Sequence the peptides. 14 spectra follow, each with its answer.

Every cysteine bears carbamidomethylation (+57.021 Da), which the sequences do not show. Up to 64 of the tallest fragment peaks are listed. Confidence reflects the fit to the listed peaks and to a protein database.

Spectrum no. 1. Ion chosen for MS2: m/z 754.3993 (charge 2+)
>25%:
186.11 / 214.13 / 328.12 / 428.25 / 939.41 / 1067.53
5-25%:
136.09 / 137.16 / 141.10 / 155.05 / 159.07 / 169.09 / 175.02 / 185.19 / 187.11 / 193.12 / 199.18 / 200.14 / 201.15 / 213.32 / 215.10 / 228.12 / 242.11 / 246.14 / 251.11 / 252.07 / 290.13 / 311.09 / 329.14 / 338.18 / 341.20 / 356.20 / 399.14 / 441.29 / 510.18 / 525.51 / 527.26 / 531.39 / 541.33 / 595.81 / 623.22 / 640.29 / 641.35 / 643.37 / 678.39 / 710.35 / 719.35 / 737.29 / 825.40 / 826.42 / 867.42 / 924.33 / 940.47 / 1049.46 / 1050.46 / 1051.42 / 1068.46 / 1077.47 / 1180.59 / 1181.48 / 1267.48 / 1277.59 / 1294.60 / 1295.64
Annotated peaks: 155.05 [y1] | 341.20 [y2] | 428.25 [y3] | 541.33 [y4] | 678.39 [y5] | 825.40 [y6] | 939.41 [y7] | 1067.53 [y8] | 1180.59 [y9] | 1294.60 [y10] | 214.13 [b2] | 328.12 [b3] | 441.29 [b4] | 137.16 [y1-H2O] | 1049.46 [y8-H2O] | 1050.46 [y8-NH3] | 1277.59 [y10-NH3] | 311.09 [b3-NH3] | 186.11 [a2] | 159.07 [Imm-W] | 826.42 [y6 isotope] | 940.47 [y7 isotope] | 1051.42 [y8-NH3 isotope] | 1068.46 [y8 isotope] | 1181.48 [y9 isotope] | 1295.64 [y10 isotope]
Putative peptide: NVNIQNFHISWK[+8.0142]
Chance of being right: 99%
Could also be: none close
Protein match: Alpha-actinin-1 (ACTN1, P12814) | Protein positions: 163-174 | Species: Homo sapiens

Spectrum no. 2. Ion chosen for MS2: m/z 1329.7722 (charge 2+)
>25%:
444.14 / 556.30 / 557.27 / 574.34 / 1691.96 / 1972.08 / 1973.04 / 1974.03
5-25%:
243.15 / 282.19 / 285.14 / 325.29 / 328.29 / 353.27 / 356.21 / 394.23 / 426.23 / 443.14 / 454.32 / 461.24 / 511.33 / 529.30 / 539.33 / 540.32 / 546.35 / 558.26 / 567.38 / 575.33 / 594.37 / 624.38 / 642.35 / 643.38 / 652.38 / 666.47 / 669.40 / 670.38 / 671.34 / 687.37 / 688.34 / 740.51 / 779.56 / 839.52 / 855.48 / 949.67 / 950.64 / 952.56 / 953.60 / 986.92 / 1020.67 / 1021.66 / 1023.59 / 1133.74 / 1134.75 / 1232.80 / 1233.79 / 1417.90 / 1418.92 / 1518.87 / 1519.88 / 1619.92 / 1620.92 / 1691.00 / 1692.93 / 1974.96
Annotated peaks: 325.29 [y3] | 454.32 [y4] | 567.38 [y5] | 666.47 [y6] | 779.56 [y7] | 949.67 [y9] | 1020.67 [y10] | 1133.74 [y11] | 1232.80 [y12] | 652.38 [y13²⁺] | 1417.90 [y14] | 1518.87 [y15] | 1619.92 [y16] | 1691.00 [y17] | 1972.08 [y20] | 986.92 [y20²⁺] | 461.24 [b5] | 574.34 [b6] | 687.37 [b7] | 855.48 [b9] | 443.14 [b5-H2O] | 444.14 [b5-NH3] | 556.30 [b6-H2O] | 557.27 [b6-NH3] | 669.40 [b7-H2O] | 670.38 [b7-NH3] | 1620.92 [b17-H2O] | 1691.96 [b18-H2O] | 546.35 [a6] | 558.26 [b6-NH3 isotope] | 575.33 [b6 isotope] | 671.34 [b7-NH3 isotope] | 688.34 [b7 isotope] | 950.64 [y9 isotope] | 1134.75 [y11 isotope] | 1233.79 [y12 isotope] | 1418.92 [y14 isotope] | 1519.88 [y15 isotope] | 1973.04 [y20 isotope]
Putative peptide: SMAGNIIPAIATTNAVIAGLIVLEGLK[+8.0142]
Chance of being right: 99%
Could also be: none close
Protein match: SUMO-activating enzyme subunit 2 (UBA2, Q9UBT2) | Protein positions: 378-404 | Species: Homo sapiens

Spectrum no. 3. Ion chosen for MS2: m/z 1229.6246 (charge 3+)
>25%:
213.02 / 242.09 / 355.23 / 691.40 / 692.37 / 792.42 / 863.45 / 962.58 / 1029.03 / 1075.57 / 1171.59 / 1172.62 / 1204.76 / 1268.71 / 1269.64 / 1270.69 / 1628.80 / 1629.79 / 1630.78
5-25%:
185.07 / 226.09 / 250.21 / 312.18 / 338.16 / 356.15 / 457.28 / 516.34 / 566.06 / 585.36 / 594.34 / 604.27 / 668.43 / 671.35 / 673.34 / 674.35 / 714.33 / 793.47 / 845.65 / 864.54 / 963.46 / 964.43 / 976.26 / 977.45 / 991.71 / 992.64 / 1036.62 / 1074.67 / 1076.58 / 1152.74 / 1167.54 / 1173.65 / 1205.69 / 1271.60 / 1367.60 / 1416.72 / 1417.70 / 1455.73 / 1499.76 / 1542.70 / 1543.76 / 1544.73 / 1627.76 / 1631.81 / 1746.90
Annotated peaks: 457.28 [y4] | 594.34 [y5] | 691.40 [y6] | 792.42 [y7] | 863.45 [y8] | 962.58 [y9] | 1075.57 [y10] | 1204.76 [y11] | 1367.60 [y12] | 1029.03 [y19²⁺] | 355.23 [b3] | 845.65 [b7] | 992.64 [b8] | 1543.76 [b13] | 673.34 [y6-H2O] | 338.16 [b3-NH3] | 242.09 [y2 or b2] | 356.15 [b3 isotope] | 692.37 [y6 isotope] | 793.47 [y7 isotope] | 864.54 [y8 isotope] | 963.46 [y9 isotope] | 1076.58 [y10 isotope] | 1205.69 [y11 isotope] | 1544.73 [b13 isotope]
Putative peptide: IQLK[+8.0142]PEQFSSYLTSPDVGFSSYELVATPHNTSK[+8.0142]
Chance of being right: 99%
Could also be: none close
Protein match: 7SK snRNA methylphosphate capping enzyme (MEPCE, Q7L2J0) | Protein positions: 640-672 | Species: Homo sapiens

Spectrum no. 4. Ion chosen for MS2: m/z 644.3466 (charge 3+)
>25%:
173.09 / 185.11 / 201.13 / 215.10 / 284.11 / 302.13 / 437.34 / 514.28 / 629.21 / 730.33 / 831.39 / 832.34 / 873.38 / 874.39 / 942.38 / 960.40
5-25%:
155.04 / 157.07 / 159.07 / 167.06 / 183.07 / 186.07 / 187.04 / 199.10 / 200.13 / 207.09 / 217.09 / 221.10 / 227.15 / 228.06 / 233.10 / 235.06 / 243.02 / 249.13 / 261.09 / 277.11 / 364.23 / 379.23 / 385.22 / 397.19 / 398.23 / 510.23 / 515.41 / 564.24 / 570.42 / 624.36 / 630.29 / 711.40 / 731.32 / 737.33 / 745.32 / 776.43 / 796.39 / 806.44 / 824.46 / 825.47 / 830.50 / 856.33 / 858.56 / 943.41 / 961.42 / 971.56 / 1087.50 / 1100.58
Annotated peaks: 185.11 [y1] | 385.22 [y3] | 514.28 [y4] | 629.21 [y5] | 730.33 [y6] | 831.39 [y7] | 960.40 [y8] | 711.40 [y13²⁺] | 397.19 [b3] | 199.10 [b3²⁺] | 510.23 [b4] | 284.11 [b5²⁺] | 624.36 [b6] | 824.46 [b8] | 971.56 [b9] | 1100.58 [b10] | 167.06 [y1-H2O] | 233.10 [b2-NH3] | 379.23 [b3-H2O] | 806.44 [b8-H2O] | 515.41 [y4 isotope] | 630.29 [y5 isotope] | 731.32 [y6 isotope] | 832.34 [y7 isotope] | 961.42 [y8 isotope]
Putative peptide: K[+8.0142]LFIGGLSFETTDESLR[+10.0083]
Chance of being right: 99%
Could also be: none close

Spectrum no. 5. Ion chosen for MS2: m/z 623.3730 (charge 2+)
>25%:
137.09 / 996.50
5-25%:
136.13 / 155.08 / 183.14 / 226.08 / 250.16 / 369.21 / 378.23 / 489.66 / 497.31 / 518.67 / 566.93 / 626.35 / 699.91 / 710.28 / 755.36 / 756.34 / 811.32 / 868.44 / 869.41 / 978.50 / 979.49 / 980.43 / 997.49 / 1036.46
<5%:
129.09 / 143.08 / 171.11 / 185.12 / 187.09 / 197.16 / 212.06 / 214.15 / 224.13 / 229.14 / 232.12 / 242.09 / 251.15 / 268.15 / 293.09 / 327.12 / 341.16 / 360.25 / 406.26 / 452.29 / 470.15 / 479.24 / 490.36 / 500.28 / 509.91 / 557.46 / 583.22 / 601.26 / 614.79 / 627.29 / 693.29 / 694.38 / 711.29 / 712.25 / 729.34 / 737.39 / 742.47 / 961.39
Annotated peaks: 155.08 [y1] | 268.15 [y2] | 369.21 [y3] | 497.31 [y4] | 626.35 [y5] | 755.36 [y6] | 868.44 [y7] | 996.50 [y8] | 566.93 [y9²⁺] | 250.16 [b2] | 378.23 [b3] | 978.50 [b8] | 137.09 [y1-H2O] | 479.24 [y4-H2O] | 737.39 [y6-H2O] | 979.49 [y8-NH3] | 232.12 [b2-H2O] | 360.25 [b3-H2O] | 961.39 [b8-NH3] | 627.29 [y5 isotope] | 756.34 [y6 isotope] | 869.41 [y7 isotope] | 980.43 [y8-NH3 isotope] | 997.49 [y8 isotope]
Putative peptide: LK[+8.0142]QIEEQTIK[+8.0142]
Chance of being right: 99%
Could also be: none close
Protein match: Radixin (RDX, P35241) | Protein positions: 351-360 | Species: Homo sapiens

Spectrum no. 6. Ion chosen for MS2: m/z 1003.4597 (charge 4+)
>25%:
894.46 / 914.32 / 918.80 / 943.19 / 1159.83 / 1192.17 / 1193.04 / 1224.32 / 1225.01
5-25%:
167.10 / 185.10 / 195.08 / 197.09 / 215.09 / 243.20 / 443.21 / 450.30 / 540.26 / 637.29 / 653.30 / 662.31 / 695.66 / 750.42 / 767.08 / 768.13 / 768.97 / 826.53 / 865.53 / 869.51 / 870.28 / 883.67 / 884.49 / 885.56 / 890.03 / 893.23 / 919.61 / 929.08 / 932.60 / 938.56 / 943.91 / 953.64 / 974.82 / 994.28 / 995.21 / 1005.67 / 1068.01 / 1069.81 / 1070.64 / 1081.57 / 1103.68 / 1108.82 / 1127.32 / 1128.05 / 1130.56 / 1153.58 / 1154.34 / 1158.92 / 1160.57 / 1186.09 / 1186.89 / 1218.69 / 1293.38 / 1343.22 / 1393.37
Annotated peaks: 185.10 [y1] | 450.30 [y3] | 662.31 [y5] | 932.60 [y15²⁺] | 243.20 [b2] | 750.42 [b7] | 167.10 [y1-H2O] | 1103.68 [y9-H3PO4] | 768.97 [y13-H3PO4²⁺] | 826.53 [y14-H3PO4²⁺] | 883.67 [y15-H3PO4²⁺] | 1005.67 [y17-H3PO4²⁺] | 1393.37 [y24-H3PO4²⁺] | 215.09 [a2] | 1127.32 [y29-H3PO4³⁺ or y19-H3PO4²⁺] | 1159.83 [y29³⁺ or y30-H3PO4³⁺] | 1224.32 [b22²⁺ or y32-H3PO4³⁺]
Putative peptide: ELPPPSEEIK[+8.0142]TGEDEDEEDNDALLK[+8.0142]ENES[+79.9663]PDVR[+10.0083]R[+10.0083]
Chance of being right: 98%
Could also be: none close
Protein match: THO complex subunit 1 (THOC1, Q96FV9) | Protein positions: 532-565 | Species: Homo sapiens

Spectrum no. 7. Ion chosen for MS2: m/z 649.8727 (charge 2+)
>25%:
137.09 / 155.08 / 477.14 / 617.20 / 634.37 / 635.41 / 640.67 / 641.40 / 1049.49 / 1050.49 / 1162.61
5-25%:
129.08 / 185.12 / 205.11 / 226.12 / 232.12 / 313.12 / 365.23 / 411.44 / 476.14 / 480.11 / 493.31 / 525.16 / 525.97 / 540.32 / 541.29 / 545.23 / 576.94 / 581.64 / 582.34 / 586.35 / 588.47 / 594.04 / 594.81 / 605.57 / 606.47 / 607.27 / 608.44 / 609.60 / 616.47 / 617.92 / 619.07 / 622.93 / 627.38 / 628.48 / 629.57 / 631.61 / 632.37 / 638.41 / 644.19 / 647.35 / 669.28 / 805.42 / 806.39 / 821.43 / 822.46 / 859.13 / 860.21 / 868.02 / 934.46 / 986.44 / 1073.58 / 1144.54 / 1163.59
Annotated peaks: 155.08 [y1] | 226.12 [y2] | 313.12 [y3] | 540.32 [y5] | 669.28 [y6] | 805.42 [y7] | 934.46 [y8] | 1049.49 [y9] | 1162.61 [y10] | 365.23 [b3] | 986.44 [b8] | 1073.58 [b9] | 1144.54 [b10] | 137.09 [y1-H2O] | 232.12 [b2-H2O] | 476.14 [b4-H2O] | 477.14 [b4-NH3] | 640.67 [precursor-H2O²⁺] | 1050.49 [y9 isotope] | 1163.59 [y10 isotope]
Putative peptide: K[+8.0142]LDEK[+8.0142]ENLSAK[+8.0142]
Chance of being right: 99%
Could also be: none close
Protein match: SUMO-activating enzyme subunit 2 (UBA2, Q9UBT2) | Protein positions: 613-623 | Species: Homo sapiens

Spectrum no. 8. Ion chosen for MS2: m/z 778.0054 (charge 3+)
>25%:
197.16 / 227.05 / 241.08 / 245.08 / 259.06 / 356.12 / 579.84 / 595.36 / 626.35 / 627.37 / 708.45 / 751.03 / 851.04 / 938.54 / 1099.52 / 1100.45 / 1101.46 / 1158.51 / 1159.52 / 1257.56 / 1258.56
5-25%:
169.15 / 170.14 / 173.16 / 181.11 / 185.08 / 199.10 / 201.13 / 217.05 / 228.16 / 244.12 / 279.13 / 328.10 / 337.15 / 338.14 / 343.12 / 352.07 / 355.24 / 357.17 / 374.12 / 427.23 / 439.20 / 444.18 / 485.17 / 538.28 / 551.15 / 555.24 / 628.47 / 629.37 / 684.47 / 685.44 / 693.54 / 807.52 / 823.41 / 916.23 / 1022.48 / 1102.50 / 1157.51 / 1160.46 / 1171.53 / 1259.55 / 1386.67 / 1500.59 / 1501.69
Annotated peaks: 241.08 [y3²⁺] | 538.28 [y4] | 595.36 [y5] | 708.45 [y6] | 823.41 [y7] | 938.54 [y8] | 1101.46 [y9] | 1158.51 [y10] | 579.84 [y10²⁺] | 1257.56 [y11] | 629.37 [y11²⁺] | 1386.67 [y12] | 1500.59 [y13] | 751.03 [y13²⁺] | 807.52 [y14²⁺] | 851.04 [y15²⁺] | 245.08 [b2] | 374.12 [b3] | 227.05 [b2-H2O] | 356.12 [b3-H2O] | 485.17 [b4-H2O] | 217.05 [a2] | 1102.50 [y9 isotope] | 1159.52 [y10 isotope] | 1501.69 [y13 isotope]
Putative peptide: EDEEESLNEVGYDDIGGCR[+10.0083]K[+8.0142]
Chance of being right: 99%
Could also be: none close
Protein match: Transitional endoplasmic reticulum ATPase (VCP, P55072) | Protein positions: 192-211 | Species: Homo sapiens

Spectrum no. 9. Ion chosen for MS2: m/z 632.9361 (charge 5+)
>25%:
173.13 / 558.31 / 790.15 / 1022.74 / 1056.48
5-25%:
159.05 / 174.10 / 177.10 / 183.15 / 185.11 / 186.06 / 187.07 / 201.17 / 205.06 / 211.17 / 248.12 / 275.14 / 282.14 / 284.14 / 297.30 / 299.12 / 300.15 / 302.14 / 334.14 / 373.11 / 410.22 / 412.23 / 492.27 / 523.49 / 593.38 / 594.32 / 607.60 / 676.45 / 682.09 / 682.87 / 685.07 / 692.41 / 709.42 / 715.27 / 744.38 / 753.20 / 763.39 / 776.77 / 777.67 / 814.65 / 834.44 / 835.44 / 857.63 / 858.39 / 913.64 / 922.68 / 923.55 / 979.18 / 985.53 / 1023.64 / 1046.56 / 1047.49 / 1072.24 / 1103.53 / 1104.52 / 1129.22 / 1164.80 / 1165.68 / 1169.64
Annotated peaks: 185.11 [y1] | 492.27 [y4] | 593.38 [y5] | 297.30 [y5²⁺] | 692.41 [y6] | 763.39 [y7] | 834.44 [y8] | 1046.56 [y10] | 1103.53 [y11] | 685.07 [y13²⁺] | 790.15 [y15²⁺] | 922.68 [y17²⁺] | 979.18 [y18²⁺] | 1022.74 [y19²⁺] | 682.09 [y19³⁺] | 1072.24 [y20²⁺] | 1129.22 [y21²⁺] | 753.20 [y21³⁺] | 1164.80 [y22²⁺] | 814.65 [y23³⁺] | 201.17 [b2] | 183.15 [b2-H2O] | 173.13 [a2] | 776.77 [y22³⁺ or b22³⁺] | 594.32 [y5 isotope] | 835.44 [y8 isotope] | 1047.49 [y10 isotope] | 1104.52 [y11 isotope]
Putative peptide: SIFGEDALANVSIEK[+8.0142]PIHQGPDAAVTGHIR[+10.0083]
Chance of being right: 99%
Could also be: none close
Protein match: Coatomer subunit beta (COPB1, P53618) | Protein positions: 899-928 | Species: Homo sapiens

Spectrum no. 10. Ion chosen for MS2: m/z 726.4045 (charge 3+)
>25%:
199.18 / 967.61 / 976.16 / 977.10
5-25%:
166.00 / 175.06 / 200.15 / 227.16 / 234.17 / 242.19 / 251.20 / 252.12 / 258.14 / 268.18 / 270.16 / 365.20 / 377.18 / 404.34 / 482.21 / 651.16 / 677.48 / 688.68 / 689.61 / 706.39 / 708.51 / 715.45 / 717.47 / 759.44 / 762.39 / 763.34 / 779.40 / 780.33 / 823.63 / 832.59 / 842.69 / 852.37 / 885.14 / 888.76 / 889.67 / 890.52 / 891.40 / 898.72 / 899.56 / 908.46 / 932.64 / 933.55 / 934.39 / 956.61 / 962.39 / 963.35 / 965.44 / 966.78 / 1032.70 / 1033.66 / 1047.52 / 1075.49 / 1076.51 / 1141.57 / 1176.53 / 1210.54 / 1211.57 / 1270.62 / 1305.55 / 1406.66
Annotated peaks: 268.18 [y2] | 404.34 [y3] | 762.39 [y7] | 898.72 [y8] | 1141.57 [y10] | 1270.62 [y11] | 1406.66 [y12] | 832.59 [y14²⁺] | 932.64 [y16²⁺] | 976.16 [y17²⁺] | 651.16 [y17³⁺] | 1032.70 [y18²⁺] | 227.16 [b2] | 708.51 [b12²⁺] | 251.20 [y2-NH3] | 823.63 [y14-H2O²⁺] | 890.52 [b8-NH3] | 199.18 [a2] | 763.34 [y7 isotope]
Putative peptide: IISSIEQK[+8.0142]EENK[+8.0142]GGEDK[+8.0142]LK[+8.0142]
Chance of being right: 99%
Could also be: none close
Protein match: 14-3-3 protein epsilon (YWHAE, P62258) | Protein positions: 62-80 | Species: Homo sapiens

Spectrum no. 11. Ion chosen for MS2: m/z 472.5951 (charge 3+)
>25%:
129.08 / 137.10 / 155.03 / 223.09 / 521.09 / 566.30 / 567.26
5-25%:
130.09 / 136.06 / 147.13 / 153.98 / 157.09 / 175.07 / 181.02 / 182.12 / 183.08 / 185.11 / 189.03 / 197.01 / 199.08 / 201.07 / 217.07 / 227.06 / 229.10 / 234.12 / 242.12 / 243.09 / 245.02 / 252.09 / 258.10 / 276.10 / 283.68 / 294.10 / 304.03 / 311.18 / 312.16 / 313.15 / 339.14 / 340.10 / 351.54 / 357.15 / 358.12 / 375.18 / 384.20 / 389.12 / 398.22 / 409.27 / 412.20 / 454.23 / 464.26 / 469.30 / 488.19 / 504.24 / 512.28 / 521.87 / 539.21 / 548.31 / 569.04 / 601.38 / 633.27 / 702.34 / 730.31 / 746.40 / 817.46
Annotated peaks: 155.03 [y1] | 311.18 [y3] | 398.22 [y4] | 469.30 [y5] | 566.30 [y6] | 283.68 [y6²⁺] | 702.34 [y7] | 817.46 [y8] | 409.27 [y8²⁺] | 245.02 [b2] | 137.10 [y1-H2O] | 227.06 [b2-H2O] | 340.10 [b3-H2O] | 217.07 [a2] | 567.26 [y6 isotope]
Putative peptide: EDLQLDK[+8.0142]PASGVK[+8.0142]
Chance of being right: 99%
Could also be: none close
Protein match: General transcription factor II-I (GTF2I, P78347) | Protein positions: 444-456 | Species: Homo sapiens

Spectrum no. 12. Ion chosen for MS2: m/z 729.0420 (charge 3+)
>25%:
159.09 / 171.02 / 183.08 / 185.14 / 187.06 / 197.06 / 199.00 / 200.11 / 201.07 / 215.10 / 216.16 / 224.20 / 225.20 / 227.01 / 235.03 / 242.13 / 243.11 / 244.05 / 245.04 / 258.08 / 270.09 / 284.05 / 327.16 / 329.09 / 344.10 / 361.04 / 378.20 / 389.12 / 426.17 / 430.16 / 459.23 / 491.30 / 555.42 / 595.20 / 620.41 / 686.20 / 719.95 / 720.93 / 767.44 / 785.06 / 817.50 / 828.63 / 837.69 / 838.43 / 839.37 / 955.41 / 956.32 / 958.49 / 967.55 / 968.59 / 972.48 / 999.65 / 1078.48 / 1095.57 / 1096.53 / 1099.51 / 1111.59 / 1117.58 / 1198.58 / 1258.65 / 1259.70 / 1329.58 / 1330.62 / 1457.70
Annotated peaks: 378.20 [y3] | 491.30 [y4] | 620.41 [y5] | 767.44 [y6] | 838.43 [y7] | 967.55 [y8] | 1095.57 [y9] | 1258.65 [y10] | 1329.58 [y11] | 1457.70 [y12] | 958.49 [y16²⁺] | 171.02 [b2] | 270.09 [b3] | 242.13 [a3] | 839.37 [y7 isotope] | 968.59 [y8 isotope] | 1096.53 [y9 isotope] | 1259.70 [y10 isotope] | 1330.62 [y11 isotope]
Putative peptide: GIVDQSQQAYQEAFEISK[+8.0142]K[+8.0142]
Chance of being right: 98%
Could also be: none close
Protein match: 14-3-3 protein zeta/delta (YWHAZ, P63104) | Protein positions: 140-158 | Species: Homo sapiens

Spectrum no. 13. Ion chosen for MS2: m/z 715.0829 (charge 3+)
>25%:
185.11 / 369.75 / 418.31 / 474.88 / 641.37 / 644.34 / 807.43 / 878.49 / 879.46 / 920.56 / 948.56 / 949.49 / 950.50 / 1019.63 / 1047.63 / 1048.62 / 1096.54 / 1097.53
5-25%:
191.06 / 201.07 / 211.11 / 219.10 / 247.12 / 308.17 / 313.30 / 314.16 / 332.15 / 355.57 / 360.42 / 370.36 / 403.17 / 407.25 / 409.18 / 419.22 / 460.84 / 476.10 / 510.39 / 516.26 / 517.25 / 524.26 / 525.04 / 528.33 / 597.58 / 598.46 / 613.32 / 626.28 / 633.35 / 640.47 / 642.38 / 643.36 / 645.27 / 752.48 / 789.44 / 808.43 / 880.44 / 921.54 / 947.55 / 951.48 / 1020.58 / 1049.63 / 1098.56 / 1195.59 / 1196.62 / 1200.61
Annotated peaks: 185.11 [y1] | 332.15 [y2] | 403.17 [y3] | 516.26 [y4] | 644.34 [y5] | 807.43 [y6] | 878.49 [y7] | 949.49 [y8] | 1096.54 [y9] | 1195.59 [y10] | 528.33 [b4] | 641.37 [b5] | 369.75 [b6²⁺] | 418.31 [b7²⁺] | 948.56 [b8] | 474.88 [b8²⁺] | 1047.63 [b9] | 524.26 [b9²⁺] | 633.35 [b11²⁺] | 314.16 [y2-H2O] | 626.28 [y5-H2O] | 789.44 [y6-H2O] | 409.18 [b3-H2O] | 920.56 [a8] | 517.25 [y4 isotope] | 642.38 [b5 isotope] | 645.27 [y5 isotope] | 879.46 [y7 isotope] | 950.50 [y8 isotope] | 1048.62 [b9 isotope] | 1097.53 [y9 isotope] | 1196.62 [y10 isotope]
Putative peptide: IR[+10.0083]FTLPPLVFAAYQLAFR[+10.0083]
Chance of being right: 99%
Could also be: none close
Protein match: Vacuolar protein sorting-associated protein 35 (VPS35, Q96QK1) | Protein positions: 525-542 | Species: Homo sapiens

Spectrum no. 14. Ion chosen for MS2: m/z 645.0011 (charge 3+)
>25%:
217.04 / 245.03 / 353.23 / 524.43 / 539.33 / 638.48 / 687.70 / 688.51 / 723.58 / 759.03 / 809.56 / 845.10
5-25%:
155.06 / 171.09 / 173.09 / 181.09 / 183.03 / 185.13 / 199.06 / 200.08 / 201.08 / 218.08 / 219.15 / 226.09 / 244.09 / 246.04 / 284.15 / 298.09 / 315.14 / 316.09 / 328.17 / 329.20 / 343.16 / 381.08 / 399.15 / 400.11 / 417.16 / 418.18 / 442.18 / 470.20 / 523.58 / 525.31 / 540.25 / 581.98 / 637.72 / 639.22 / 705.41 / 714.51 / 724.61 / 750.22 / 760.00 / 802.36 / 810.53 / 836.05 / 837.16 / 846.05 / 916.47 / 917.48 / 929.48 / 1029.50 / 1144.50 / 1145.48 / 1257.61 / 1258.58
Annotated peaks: 185.13 [y1] | 442.18 [y4] | 539.33 [y5] | 705.41 [y6] | 353.23 [y6²⁺] | 524.43 [y9²⁺] | 581.98 [y10²⁺] | 638.48 [y11²⁺] | 687.70 [y12²⁺] | 723.58 [y13²⁺] | 759.03 [y14²⁺] | 809.56 [y15²⁺] | 845.10 [y16²⁺] | 245.03 [b2] | 316.09 [b3] | 417.16 [b4] | 802.36 [y7-H2O] | 916.47 [y8-H2O] | 714.51 [y13-H2O²⁺] | 836.05 [y16-H2O²⁺] | 298.09 [b3-H2O] | 399.15 [b4-H2O] | 470.20 [b5-H2O] | 217.04 [a2] | 639.22 [precursor-H2O³⁺] | 400.11 [b4-H2O isotope] | 540.25 [y5 isotope]
Putative peptide: DEATAAVIDLNDR[+10.0083]PIGSR[+10.0083]
Chance of being right: 99%
Could also be: none close
Protein match: RNA-binding protein 12 (RBM12, Q9NTZ6) | Protein positions: 908-925 | Species: Homo sapiens

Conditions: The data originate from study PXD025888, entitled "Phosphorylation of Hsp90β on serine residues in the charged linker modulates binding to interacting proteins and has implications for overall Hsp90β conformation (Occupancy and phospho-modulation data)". Sample organism: Homo sapiens. Source instrument: Orbitrap Fusion. Fragment masses are of low resolution, good to about 0.5 m/z.